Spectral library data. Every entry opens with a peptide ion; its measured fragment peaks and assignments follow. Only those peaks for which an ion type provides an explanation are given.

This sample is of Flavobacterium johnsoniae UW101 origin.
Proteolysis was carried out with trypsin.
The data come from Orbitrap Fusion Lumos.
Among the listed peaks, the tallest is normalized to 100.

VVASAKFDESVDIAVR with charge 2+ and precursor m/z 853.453
171.112 14 internal VA
171.148 54 a2
175.118 40 y1
199.143 65 b2
200.138 22 internal AK
270.180 23 b3
458.306 72 y4
888.475 46 y8
1003.501 77 y9
1150.567 100 y10
1278.661 33 y11
1349.694 20 y12
1350.697 23 y12 isotope
1436.731 23 y13
Probability correct: 99%

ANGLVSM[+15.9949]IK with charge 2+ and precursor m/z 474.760
129.101 30 y1-H2O
130.085 13 y1-NH3
143.117 14 internal GL-CO
147.112 23 y1
158.091 7 a2
169.059 27 b2-NH3
171.112 8 internal GL
172.070 7 internal NG
186.086 33 b2
225.097 15 b3-H2O
226.081 7 b3-NH3
235.073 12 internal SM[+15.9949]
242.185 5 y2-H2O
243.107 39 b3
260.195 20 y2
270.179 5 internal GLV
285.154 8 internal NGL
316.131 6 internal VSM[+15.9949]-H2O
334.142 11 internal VSM[+15.9949]
338.180 4 b4-H2O
339.164 9 b4-NH3
343.233 7 y3-CH4SO
348.156 6 internal SM[+15.9949]I
407.230 11 y3
430.263 33 y4-CH4SO
494.261 70 y4
529.331 64 y5-CH4SO
575.318 6 y5-H2O
593.329 100 y5
642.414 10 y6-CH4SO
689.379 8 y6-NH3
699.435 43 y7-CH4SO
706.412 10 y6
763.433 33 y7
Probability correct: 99%